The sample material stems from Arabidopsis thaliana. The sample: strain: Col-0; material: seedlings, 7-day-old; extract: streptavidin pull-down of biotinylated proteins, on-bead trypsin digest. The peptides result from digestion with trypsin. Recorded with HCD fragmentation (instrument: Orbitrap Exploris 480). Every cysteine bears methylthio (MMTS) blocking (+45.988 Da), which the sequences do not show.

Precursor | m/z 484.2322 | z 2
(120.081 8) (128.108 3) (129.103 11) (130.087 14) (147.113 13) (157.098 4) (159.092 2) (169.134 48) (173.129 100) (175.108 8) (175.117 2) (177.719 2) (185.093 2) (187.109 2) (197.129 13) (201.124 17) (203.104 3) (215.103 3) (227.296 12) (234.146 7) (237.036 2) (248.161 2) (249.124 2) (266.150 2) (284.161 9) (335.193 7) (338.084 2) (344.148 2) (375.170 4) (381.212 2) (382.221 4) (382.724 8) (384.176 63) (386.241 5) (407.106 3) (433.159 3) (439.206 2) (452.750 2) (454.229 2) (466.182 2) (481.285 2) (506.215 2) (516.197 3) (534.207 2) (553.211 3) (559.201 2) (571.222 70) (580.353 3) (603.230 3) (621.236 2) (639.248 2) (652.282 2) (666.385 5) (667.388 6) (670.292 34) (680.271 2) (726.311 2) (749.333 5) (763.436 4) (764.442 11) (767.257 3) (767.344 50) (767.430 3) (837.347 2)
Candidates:
* SLPVSCTSK (0.99)
Mods: only the fixed ones
Formula: C39H70N10O14S2
Monoisotopic mass: 966.4514 Da
Precursor error: -1.6 ppm
Cleavages seen: 6 of 8
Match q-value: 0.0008
Measured neutral mass: 966.450 Da
Order not shown by the fragments: S1-L2, S5-C6
Fragment annotation: y1 (147.113); y2 (234.146); y3 (335.193); y5 (571.222); y6 (670.292); y7 (767.344); y7^2 (384.176); b2 (201.124); y1-H2O (129.103); y1-NH3 (130.087); y4-H2O (466.182); y5-H2O (553.211); y6-H2O (652.282); y7-H2O (749.333); y7-H2O^2 (375.170); a2 (173.129); PV-CO internal (169.134); VS internal (187.109); PV internal (197.129); SC internal (237.036); PVS-H2O internal (266.150); PVS internal (284.161); SCT internal (338.084); PVSC internal (433.159); PVSCT internal (534.207); PVSCTS internal (621.236)